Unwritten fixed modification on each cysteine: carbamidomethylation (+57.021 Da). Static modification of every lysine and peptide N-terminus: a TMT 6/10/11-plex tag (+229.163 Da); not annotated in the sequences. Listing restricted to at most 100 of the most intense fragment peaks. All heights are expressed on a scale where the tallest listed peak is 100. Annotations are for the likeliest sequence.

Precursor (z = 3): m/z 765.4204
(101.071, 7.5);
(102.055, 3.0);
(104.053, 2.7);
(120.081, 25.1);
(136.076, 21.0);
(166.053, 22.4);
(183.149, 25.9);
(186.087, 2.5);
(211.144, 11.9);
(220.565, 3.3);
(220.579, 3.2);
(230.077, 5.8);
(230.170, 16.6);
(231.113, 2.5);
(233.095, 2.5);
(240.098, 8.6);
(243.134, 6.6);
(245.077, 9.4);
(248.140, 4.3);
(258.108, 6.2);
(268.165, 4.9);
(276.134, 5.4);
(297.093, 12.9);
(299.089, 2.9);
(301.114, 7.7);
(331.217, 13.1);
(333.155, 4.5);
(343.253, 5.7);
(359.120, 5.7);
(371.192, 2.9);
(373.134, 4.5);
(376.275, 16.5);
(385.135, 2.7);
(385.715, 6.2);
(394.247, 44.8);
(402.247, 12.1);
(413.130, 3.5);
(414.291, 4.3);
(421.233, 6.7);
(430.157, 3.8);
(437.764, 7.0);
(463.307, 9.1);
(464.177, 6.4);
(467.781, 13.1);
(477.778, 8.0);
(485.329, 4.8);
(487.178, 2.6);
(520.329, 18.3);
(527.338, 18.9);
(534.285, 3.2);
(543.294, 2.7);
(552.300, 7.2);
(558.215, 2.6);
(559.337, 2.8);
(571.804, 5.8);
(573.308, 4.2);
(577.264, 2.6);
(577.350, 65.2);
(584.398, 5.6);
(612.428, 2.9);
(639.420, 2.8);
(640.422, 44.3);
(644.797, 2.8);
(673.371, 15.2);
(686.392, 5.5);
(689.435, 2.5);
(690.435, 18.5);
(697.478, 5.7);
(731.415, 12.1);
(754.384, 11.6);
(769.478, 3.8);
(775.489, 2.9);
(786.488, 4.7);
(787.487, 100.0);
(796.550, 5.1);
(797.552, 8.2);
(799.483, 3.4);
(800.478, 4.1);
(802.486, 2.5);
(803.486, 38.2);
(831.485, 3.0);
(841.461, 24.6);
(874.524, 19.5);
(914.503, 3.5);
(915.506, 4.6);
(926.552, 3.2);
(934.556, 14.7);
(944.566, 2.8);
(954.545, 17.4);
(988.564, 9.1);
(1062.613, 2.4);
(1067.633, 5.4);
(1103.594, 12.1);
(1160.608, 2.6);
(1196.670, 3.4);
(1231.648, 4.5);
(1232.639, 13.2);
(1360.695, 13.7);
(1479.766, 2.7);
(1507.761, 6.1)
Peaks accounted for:
y1: 376.275
y2: 463.307
y3: 520.329
y4: 577.350
y5: 690.435
y6: 787.487
y6++: 394.247
y7: 934.556
y7++: 467.781
y8: 1062.613
b1: 331.217
b3: 527.338
b4: 640.422
b5: 803.486
b6: 874.524
b7: 988.564
b8: 1103.594
b9: 1232.639
b10: 1360.695
b11: 1507.761
y4-H2O: 559.337
y6-H2O: 769.478
a4: 612.428
a5: 775.489
a11: 1479.766
PL-CO internal: 183.149
AN internal: 186.087
PL internal: 211.144
ND internal: 230.077
EQ-H2O internal: 240.098
DE internal: 245.077
QF-CO internal: 248.140
EQ internal: 258.108
PLG internal: 268.165
QF internal: 276.134
AND internal: 301.114
NDE internal: 359.120
DEQ internal: 373.134
ANDE internal: 430.157
YAND internal: 464.177
NDEQ internal: 487.178
imm. Q: 101.071
imm. E: 102.055
imm. F: 120.081
imm. Y: 136.076
cleaved tag: 230.170
Interpretation: TPVLYANDEQFPLGGSK - confident, 99%
Chemical formula: C99[13C]8H166N22[15N]2O31
Calculated mass: 2293.2360 Da
Backbone bonds with an ion: 15 of 16
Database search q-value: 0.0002
Protein's organism: Oceanidesulfovibrio marinus
Residues whose order the peaks leave open: P2-V3
Likely interfering peptide: LAAVLVPEEK, 2+, precursor 763.98. Ions: b2 414.291, b3 485.329, b4 584.398, b5 697.478, y4 731.415, b6 796.550

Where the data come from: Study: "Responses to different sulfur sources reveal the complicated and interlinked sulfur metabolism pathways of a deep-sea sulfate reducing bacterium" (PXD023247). The sample was taken from Oceanidesulfovibrio marinus. Experimental condition: run type: fraction series; strain: CS1; material: cells. Protease: trypsin. Run on Q Exactive Plus, fragmented with HCD.